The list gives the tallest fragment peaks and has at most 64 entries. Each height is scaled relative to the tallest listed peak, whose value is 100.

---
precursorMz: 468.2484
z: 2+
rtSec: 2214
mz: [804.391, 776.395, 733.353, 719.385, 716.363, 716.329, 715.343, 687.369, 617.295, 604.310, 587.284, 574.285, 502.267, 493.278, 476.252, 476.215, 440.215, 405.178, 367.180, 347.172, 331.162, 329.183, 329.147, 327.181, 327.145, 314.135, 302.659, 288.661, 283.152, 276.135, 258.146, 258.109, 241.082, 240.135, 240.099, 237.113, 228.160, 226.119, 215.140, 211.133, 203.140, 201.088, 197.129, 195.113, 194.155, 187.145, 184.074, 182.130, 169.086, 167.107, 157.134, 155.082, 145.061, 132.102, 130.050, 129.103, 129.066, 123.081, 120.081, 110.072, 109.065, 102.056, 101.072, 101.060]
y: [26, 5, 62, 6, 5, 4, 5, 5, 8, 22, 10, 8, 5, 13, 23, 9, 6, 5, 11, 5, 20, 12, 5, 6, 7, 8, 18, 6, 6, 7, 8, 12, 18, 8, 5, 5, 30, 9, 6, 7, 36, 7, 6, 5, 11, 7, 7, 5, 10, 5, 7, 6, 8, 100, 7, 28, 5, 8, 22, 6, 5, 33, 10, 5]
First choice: KEAFQEAL
How sure: 99%
Alternatives: none
PTMs: none
Formula: C42H66N10O14
Precursor mass error: +6.7 ppm
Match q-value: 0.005
Organism: Mus musculus
Neutral mass: 934.482 Da
Order not fixed by the main ion series: K1-E2
Interpreted peaks:
101.072 Q immonium
102.056 E immonium
120.081 F immonium
132.102 y1
201.088 internal EA
203.140 y2
240.099 internal QE-H2O
240.135 b2-H2O
258.109 internal QE
258.146 b2
276.135 internal FQ
302.659 b5 2+
329.147 internal QEA
329.183 b3
347.172 internal AFQ
367.180 b6 2+
405.178 internal FQE
476.215 internal EAFQ
476.252 b4
587.284 b5-NH3
604.310 b5
715.343 b6-H2O
716.329 b6-NH3
733.353 b6
776.395 a7
804.391 b7

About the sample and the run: Sampled organism(s): Mus musculus. The sample: material: brain; strain: C57BL/KS; genotype: Lepr db/+; health: lean control; time: age 15 weeks. Sample preparation did not include digestion with a protease. Fragmentation used: HCD.